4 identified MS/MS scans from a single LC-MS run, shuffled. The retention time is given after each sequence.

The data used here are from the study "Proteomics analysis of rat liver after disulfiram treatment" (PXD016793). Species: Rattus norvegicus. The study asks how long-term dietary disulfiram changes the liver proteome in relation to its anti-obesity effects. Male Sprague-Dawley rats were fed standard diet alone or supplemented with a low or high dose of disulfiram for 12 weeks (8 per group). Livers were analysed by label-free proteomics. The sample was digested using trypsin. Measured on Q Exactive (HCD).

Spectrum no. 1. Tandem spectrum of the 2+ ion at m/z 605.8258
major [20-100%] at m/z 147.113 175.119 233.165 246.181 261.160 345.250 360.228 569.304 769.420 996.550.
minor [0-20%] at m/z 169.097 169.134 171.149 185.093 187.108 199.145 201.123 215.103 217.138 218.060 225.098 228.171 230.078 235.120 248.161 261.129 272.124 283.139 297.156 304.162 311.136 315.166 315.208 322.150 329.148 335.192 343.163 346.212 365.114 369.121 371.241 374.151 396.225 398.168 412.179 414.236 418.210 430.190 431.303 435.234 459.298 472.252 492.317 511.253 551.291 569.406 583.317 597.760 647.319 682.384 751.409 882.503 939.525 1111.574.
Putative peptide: VDGGLSIPHSTK
ID confidence: almost certain
Explained peaks: 147.11 = y1, 248.16 = y2, 335.19 = y3, 472.25 = y4, 569.30 = y5, 682.38 = y6, 769.42 = y7, 882.50 = y8, 939.53 = y9, 996.55 = y10, 1111.57 = y11, 215.10 = b2, 272.12 = b3, 329.15 = b4, 551.29 = y5-H2O, 751.41 = y7-H2O, 311.14 = b4-H2O, 511.25 = b6-H2O, 187.11 = a2, 230.08 = int. DGG, 315.17 = int. GGLS, 322.15 = int. PHS, 343.16 = int. DGGL, 435.23 = int. SIPH
Recorded at 62.6 min

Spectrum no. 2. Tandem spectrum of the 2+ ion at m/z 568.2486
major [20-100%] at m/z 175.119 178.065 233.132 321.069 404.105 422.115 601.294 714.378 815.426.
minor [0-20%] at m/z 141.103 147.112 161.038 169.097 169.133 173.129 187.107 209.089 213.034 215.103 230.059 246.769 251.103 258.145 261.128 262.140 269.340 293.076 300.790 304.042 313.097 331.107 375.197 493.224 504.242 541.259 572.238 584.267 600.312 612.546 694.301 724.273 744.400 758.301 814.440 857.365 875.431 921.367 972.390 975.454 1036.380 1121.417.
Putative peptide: C[+57.0215]C[+57.0215]TLPEAQ[+0.9840]R
ID confidence: almost certain
Explained peaks: 175.12 = y1, 375.20 = y3, 504.24 = y4, 601.29 = y5, 714.38 = y6, 815.43 = y7, 975.45 = y8, 321.07 = b2, 422.12 = b3, 584.27 = y5-NH3, 404.11 = b3-H2O, 293.08 = a2
Recorded at 43.6 min

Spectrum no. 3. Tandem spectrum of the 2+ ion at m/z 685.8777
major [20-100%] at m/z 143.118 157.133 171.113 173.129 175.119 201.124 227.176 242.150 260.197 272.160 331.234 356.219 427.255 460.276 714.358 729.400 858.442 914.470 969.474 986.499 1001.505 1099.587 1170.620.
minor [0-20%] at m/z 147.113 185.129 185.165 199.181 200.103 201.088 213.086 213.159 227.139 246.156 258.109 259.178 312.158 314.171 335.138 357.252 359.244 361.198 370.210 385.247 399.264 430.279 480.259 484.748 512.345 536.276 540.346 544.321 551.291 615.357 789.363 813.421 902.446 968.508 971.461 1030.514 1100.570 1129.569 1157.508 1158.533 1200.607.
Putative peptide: SLAIQENANALAR
ID confidence: highly likely
Explained peaks: 175.12 = y1, 246.16 = y2, 359.24 = y3, 430.28 = y4, 544.32 = y5, 615.36 = y6, 729.40 = y7, 858.44 = y8, 986.50 = y9, 1099.59 = y10, 1170.62 = y11, 201.12 = b2, 272.16 = b3, 385.25 = b4, 969.47 = y9-NH3, 484.75 = y9-H2O++, 173.13 = a2, 357.25 = a4, 157.13 = int. LA-CO, 185.13 = int. LA, 242.15 = int. IQ, 258.11 = int. QE, 370.21 = int. ANAL
Recorded at 78.4 min

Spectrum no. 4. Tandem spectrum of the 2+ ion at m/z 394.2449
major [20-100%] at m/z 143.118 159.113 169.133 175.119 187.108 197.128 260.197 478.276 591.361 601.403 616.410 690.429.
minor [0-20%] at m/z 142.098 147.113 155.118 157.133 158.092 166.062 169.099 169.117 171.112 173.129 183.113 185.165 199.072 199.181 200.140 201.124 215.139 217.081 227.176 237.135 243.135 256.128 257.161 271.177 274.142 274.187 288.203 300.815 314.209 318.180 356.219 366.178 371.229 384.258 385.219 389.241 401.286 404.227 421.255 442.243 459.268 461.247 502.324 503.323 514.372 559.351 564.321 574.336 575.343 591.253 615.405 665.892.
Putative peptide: PVLGFVR
ID confidence: almost certain
Explained peaks: 175.12 = y1, 274.19 = y2, 421.26 = y3, 478.28 = y4, 591.36 = y5, 690.43 = y6, 197.13 = b2, 158.09 = y1-NH3, 257.16 = y2-NH3, 404.23 = y3-NH3, 461.25 = y4-NH3, 574.34 = y5-NH3, 169.13 = a2, 318.18 = int. LGF
Recorded at 84.2 min